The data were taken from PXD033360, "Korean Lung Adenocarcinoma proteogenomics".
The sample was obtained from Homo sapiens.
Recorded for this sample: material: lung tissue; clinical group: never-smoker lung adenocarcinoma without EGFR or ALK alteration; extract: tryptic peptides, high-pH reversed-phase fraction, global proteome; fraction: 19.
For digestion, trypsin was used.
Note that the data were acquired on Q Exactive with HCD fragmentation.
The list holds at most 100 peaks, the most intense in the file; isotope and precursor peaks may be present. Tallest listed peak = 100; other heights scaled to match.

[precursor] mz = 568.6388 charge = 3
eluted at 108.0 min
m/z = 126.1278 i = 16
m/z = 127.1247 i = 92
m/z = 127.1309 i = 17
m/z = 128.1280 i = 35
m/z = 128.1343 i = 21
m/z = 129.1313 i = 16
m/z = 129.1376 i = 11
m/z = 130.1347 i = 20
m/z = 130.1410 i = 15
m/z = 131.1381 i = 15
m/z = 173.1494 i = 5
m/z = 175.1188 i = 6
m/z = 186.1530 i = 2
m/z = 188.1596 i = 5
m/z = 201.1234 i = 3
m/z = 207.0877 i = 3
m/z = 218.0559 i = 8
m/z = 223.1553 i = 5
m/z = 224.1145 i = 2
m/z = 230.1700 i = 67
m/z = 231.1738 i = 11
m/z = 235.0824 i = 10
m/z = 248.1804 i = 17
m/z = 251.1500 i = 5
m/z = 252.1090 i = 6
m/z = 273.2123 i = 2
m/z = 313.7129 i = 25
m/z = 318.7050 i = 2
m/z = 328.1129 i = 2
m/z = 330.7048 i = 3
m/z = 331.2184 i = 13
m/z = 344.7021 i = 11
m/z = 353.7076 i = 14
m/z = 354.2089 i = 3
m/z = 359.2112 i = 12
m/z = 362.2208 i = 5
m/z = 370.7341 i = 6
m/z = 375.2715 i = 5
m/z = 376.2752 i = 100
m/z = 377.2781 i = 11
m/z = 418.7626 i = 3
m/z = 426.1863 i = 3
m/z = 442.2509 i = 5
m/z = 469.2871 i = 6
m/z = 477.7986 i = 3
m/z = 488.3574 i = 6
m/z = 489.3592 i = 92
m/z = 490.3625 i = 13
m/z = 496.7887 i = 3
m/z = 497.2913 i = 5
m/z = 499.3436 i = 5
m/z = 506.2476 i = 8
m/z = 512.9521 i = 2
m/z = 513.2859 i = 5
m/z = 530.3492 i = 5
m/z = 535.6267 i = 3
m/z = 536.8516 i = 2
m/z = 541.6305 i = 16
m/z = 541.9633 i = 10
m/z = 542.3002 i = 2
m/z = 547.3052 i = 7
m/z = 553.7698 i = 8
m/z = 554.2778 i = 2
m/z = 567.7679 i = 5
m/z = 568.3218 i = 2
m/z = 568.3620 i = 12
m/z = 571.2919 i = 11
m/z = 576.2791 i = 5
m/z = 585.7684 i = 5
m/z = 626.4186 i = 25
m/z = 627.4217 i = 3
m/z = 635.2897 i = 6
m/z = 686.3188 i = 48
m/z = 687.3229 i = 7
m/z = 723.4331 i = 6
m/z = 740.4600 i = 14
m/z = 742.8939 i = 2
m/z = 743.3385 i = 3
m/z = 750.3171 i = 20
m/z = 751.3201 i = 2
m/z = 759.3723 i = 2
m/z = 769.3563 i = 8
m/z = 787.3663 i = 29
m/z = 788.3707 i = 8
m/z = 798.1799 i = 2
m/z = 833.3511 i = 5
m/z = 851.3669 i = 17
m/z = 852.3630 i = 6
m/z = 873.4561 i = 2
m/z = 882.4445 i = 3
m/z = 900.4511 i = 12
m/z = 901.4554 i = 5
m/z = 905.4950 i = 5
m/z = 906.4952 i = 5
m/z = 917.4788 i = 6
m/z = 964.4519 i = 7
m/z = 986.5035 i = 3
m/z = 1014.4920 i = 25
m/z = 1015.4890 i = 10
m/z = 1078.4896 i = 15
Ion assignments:
376.2752  y1 +K(+229.16)
489.3592  y2 +L
626.4186  y3 +H
313.7129  y3^2+
740.4600  y4 +N
370.7341  y4^2+
477.7986  y6^2+ +TL
359.2112  b1 +(+229.16)-E
506.2476  b2 +M(+15.99)
635.2897  b3 +E
750.3171  b4 +D
851.3669  b5 +T
964.4519  b6 +L
1078.4896  b7 +N
723.4331  y4-NH3
362.2208  y4-NH3^2+
418.7626  y5-NH3^2+
469.2871  y6-NH3^2+
442.2509  b2-CH4SO
571.2919  b3-CH4SO
686.3188  b4-CH4SO
787.3663  b5-CH4SO
833.3511  b5-H2O
900.4511  b6-CH4SO
1014.4920  b7-CH4SO
331.2184  a1
547.3052  prec-CH4SO^3+
223.1553  int HL-CO
224.1145  int NH-CO
251.1500  int HL
252.1090  int NH
230.1700  intact tag
126.1278  reporter ion
127.1247  reporter ion
127.1309  reporter ion
128.1280  reporter ion
128.1343  reporter ion
129.1313  reporter ion
129.1376  reporter ion
130.1347  reporter ion
130.1410  reporter ion
131.1381  reporter ion
231.1738  intact tag iso1
377.2781  y1 iso1
490.3625  y2 iso1
627.4217  y3 iso1
687.3229  b4-CH4SO iso1
751.3201  b4 iso1
788.3707  b5-CH4SO iso1
852.3630  b5 iso1
901.4554  b6-CH4SO iso1
1015.4890  b7-CH4SO iso1
ID: (+229.16)-EM(+15.99)EDTLNHLK(+229.16) 99%
Monoisotopic mass: 1702.8966 Da; Error: -1.2 ppm; Explained intensity: 79%; Bonds covered: 9 of 9; Protein: Insulin-like growth factor-binding protein 3 (IGFBP3, P17936); Protein positions: 216-225; Precursor neutral mass: 1702.895 Da